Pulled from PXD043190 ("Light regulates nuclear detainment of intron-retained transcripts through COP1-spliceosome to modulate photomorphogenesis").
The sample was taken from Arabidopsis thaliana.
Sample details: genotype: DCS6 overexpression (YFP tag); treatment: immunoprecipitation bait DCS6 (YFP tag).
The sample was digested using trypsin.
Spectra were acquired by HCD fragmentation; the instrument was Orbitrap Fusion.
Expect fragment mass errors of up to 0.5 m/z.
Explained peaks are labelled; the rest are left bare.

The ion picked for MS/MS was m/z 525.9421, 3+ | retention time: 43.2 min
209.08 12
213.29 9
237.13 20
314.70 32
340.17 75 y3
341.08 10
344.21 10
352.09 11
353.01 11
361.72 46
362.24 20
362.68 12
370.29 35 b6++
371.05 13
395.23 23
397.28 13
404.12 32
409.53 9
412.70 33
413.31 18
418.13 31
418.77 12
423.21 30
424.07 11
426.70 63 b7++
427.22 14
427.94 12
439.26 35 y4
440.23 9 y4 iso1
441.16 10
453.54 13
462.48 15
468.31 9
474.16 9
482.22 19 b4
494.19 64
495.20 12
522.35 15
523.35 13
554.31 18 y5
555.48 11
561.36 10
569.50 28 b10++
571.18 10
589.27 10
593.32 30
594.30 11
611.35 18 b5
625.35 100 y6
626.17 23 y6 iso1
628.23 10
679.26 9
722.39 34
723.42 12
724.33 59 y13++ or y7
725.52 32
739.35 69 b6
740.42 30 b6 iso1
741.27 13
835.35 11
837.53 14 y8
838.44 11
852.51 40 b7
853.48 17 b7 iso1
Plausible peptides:
* KTHDEQLVADVHAL [99%]
Modifications: none
Mass error: -0.5 ppm
Explained intensity: 44%
Order not shown by the fragments: K1-D4, H12-L14